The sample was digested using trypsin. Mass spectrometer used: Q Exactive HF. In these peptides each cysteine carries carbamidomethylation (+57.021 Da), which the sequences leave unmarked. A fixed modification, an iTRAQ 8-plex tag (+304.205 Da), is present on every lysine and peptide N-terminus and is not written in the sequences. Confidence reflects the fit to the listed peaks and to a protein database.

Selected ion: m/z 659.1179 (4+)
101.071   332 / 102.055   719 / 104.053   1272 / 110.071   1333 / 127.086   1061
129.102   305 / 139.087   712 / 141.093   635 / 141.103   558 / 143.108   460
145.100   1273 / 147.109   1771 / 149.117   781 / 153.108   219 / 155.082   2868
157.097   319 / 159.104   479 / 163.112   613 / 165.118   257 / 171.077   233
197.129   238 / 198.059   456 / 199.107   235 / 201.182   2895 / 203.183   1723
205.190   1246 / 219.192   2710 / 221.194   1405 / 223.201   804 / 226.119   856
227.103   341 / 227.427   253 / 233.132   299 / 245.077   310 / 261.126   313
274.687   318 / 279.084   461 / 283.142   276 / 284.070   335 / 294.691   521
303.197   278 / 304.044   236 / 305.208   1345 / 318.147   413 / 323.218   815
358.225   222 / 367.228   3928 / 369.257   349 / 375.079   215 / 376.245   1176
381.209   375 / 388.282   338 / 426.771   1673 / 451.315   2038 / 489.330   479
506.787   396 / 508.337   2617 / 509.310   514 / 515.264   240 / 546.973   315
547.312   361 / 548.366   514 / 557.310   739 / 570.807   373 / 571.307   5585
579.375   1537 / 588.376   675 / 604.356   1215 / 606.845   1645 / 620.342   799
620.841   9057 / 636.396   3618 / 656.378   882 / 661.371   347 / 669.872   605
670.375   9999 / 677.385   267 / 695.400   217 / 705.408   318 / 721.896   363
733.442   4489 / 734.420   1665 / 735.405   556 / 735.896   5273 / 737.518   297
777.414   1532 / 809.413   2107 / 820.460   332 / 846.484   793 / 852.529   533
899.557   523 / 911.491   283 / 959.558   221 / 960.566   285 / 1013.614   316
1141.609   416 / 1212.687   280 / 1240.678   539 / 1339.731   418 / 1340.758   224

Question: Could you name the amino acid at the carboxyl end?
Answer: Lysine, symbol K.

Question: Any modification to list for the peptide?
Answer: Yes, namely oxidation on M8.

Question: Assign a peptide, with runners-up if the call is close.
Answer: KDCEVVMM(+15.99)IGLPGAGK
Assignment confidence: 98%

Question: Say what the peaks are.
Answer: [(451.32, "y1"), (508.34, "y2"), (579.38, "y3"), (636.40, "y4"), (733.44, "y5"), (367.23, "y5^2"), (369.26, "b1^2"), (852.53, "b2"), (426.77, "b2^2"), (506.79, "b3^2"), (1141.61, "b4"), (571.31, "b4^2"), (1240.68, "b5"), (620.84, "b5^2"), (670.38, "b6^2"), (735.90, "b7^2"), (809.41, "b8^2"), (661.37, "b6-H2O^2"), (1212.69, "a5"), (127.09, "PG-CO internal"), (155.08, "PG internal"), (226.12, "PGA internal"), (233.13, "M(+15.99)I-CO internal"), (261.13, "M(+15.99)I internal"), (279.08, "MM(+15.99) internal"), (318.15, "M(+15.99)IG internal"), (102.06, "E immonium"), (104.05, "M immonium")]

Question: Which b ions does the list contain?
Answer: b1, b2, b3, b4, b5, b6, b7 and b8.

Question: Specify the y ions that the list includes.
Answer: y1, y2, y3, y4 and y5.

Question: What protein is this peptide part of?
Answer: Heterogeneous nuclear ribonucleoprotein U (HNRNPU, A0A452DR33), residues 476 to 491; the same sequence is also encoded elsewhere (other genes: 1).